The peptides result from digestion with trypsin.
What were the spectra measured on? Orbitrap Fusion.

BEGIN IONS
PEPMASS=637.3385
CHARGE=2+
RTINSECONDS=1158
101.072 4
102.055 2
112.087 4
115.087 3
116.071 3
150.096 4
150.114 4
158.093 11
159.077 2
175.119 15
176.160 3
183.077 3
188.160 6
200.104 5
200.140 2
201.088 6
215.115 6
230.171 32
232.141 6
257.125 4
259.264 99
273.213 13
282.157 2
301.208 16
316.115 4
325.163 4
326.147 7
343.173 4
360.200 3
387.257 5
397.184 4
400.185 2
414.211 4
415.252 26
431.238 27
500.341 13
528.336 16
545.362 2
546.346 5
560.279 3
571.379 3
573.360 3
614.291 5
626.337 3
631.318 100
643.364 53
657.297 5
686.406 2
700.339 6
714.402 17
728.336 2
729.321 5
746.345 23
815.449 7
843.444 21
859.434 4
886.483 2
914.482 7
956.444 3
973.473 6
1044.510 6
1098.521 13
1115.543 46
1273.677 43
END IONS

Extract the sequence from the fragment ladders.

The precursor sits at m/z 637.3385 with charge 2+, so the neutral mass is 1272.662 Da.

Reading from the C-terminal end, the y series starts at water plus a proton (19.018):
y1 175.119: +156.101 = R
y2 232.141: +57.022 = G
y3 360.200: +128.059 = Q
y4 431.238: +71.038 = A
y5 560.279: +129.041 = E
y6 631.318: +71.039 = A
y7 746.345: +115.027 = perhaps D
y8 859.434: +113.089 = L/I
y9 973.473: +114.039 = N
Subtracting the last y ion from MH+: 300.20 = A with the terminal +229.16

b series, read from the N-terminus, starting from a proton (1.007):
b1 301.208: +300.201 = A with the terminal +229.16
b2 415.252: +114.044 = N
b3 528.336: +113.084 = L/I
b4 643.364: +115.028 = perhaps D
b5 714.402: +71.038 = A
b6 843.444: +129.042 = E
b7 914.482: +71.038 = A
From the final b ion to the whole peptide (MH+ minus water): 341.18 = a gap of unknown composition

The steps fix (tmt)-ANL[115.028]AEAQGR, where a mass stands for residues that they leave open. Each L may be isoleucine.

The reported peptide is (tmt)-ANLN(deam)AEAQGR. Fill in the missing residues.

N(deam) accounts for the 115.028 gap (calc. 115.027).
Calculated mass 1272.663 Da; observed 1272.662 Da.

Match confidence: near certain
Assignments:
175.119,y1 +R
232.141,y2 +G
360.200,y3 +Q
431.238,y4 +A
560.279,y5 +E
631.318,y6 +A
746.345,y7 +N(deam)
859.434,y8 +L
973.473,y9 +N
301.208,b1 +(tmt)-A
415.252,b2 +N
528.336,b3 +L
643.364,b4 +N(deam)
714.402,b5 +A
843.444,b6 +E
914.482,b7 +A
158.093,y1-NH3
215.115,y2-NH3
343.173,y3-NH3
414.211,y4-NH3
614.291,y6-NH3
728.336,y7-H2O
729.321,y7-NH3
956.444,y9-NH3
626.337,b4-NH3
273.213,a1
387.257,a2
500.341,a3
686.406,a5
815.449,a6
886.483,a7
1273.677,precursor
183.077,int(AE-H2O)
200.104,int(AQ)
201.088,int(AE)
257.125,int(AQG)
316.115,int(N(deam)AE)
400.185,int(AEAQ)
101.072,imm(Q)
102.055,imm(E)
112.087,imm(R-NH3)
230.171,cleaved tag